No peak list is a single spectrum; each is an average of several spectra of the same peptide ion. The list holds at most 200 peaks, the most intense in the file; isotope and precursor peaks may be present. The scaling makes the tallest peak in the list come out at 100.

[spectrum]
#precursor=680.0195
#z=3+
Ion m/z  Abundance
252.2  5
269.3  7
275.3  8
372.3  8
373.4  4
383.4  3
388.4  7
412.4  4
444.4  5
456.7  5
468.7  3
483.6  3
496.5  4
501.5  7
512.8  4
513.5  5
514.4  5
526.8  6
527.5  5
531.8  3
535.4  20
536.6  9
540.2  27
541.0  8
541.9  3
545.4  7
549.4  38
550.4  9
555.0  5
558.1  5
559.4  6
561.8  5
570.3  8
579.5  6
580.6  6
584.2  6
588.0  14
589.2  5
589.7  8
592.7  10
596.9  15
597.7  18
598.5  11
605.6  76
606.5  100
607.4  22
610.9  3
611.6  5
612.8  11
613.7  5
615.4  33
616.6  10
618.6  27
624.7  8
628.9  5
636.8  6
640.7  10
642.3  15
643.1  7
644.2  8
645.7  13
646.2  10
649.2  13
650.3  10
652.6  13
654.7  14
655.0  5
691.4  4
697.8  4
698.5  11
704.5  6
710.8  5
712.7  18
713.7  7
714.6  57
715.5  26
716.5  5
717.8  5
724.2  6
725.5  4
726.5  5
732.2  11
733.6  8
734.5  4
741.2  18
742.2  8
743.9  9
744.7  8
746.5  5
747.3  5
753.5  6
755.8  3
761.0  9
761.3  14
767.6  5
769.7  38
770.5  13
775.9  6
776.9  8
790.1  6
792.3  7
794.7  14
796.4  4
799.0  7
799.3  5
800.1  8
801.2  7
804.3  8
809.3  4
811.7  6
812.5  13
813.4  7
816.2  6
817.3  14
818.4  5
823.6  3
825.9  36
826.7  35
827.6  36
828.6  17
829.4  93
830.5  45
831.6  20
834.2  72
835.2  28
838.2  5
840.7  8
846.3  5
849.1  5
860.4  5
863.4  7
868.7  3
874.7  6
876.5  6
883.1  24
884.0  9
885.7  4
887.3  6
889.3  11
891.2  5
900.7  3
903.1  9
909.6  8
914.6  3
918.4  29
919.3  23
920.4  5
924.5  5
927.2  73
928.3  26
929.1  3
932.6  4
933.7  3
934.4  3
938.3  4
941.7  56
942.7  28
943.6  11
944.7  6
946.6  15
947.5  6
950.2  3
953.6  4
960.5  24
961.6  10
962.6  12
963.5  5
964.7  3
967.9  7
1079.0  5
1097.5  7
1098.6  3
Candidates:
1. NAWWRDMHNLVNILAGK [0.99]
Calculated mass: 2037.0367 Da
Explained intensity: 45%
Protein match: ATP-dependent 6-phosphofructokinase (pfk1, O42938)
Matched peaks:
y3	275.3
b3	372.3
y4	388.4
y5	501.5
b8^2	549.4
y11^2	605.6
b9^2	606.5
y6	615.4
y6+i	616.6
b11^2	712.7
y7	714.6
y7+i	715.5
y13^2	741.2
b12^2	769.7
b13^2	825.9
y8	827.6
y8+i	828.6
b6	829.4
b6+i	830.5
y14^2	834.2
y15^2	927.2
y9	941.7
y9+i	942.7
b16^2	946.6
b7	960.5
b7+i	961.6
y16^2	962.6
b8	1097.5
b8+i	1098.6

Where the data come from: The sample was prepared from Schizosaccharomyces pombe. The fragmentation method was CID. Fragment m/z values are accurate only to about 0.5.